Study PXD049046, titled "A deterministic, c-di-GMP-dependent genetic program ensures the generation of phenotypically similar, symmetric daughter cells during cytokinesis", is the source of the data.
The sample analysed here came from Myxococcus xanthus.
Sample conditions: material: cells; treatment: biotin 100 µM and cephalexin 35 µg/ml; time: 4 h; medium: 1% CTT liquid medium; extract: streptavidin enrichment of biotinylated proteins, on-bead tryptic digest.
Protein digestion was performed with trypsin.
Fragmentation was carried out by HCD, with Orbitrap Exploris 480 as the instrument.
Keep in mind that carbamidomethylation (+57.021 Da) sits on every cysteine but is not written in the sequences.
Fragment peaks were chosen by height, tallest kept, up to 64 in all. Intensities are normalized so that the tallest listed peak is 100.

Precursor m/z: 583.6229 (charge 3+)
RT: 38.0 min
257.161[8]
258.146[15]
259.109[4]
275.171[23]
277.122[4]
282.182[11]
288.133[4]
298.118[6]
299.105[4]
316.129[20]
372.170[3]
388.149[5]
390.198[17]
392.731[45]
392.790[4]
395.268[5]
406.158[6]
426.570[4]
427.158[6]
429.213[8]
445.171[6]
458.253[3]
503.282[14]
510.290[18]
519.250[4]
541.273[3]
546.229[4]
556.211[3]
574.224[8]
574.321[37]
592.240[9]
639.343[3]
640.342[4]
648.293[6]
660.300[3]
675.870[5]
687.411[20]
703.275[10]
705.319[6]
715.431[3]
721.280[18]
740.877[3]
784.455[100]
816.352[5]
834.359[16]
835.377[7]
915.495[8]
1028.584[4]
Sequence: EFEWELMPLALDQK - 0.99
Mods: none
Molecular formula: C81H121N17O24S
Error: -1.3 ppm
Share of listed intensity explained: 87%
Bonds covered: 11 of 13
Ions assigned: y2-H2O at 257.161, y2-NH3 at 258.146, b2-H2O at 259.109, y2 at 275.171, b2 at 277.122, int PLA at 282.182, int EW-CO at 288.133, int EW-H2O at 298.118, int EW at 316.129, b3-H2O at 388.149, y3 at 390.198, y7^2+ at 392.731, int PLAL at 395.268, b3 at 406.158, int EWE-H2O at 427.158, int WEL at 429.213, int EWE at 445.171, y8^2+ at 458.253, y4 at 503.282, int PLALD at 510.290, b4-H2O at 574.224, y5 at 574.321, b4 at 592.240, y6 at 687.411, b5-H2O at 703.275, b5 at 721.280, y7 at 784.455, b6-H2O at 816.352, b6 at 834.359, y8 at 915.495, y9 at 1028.584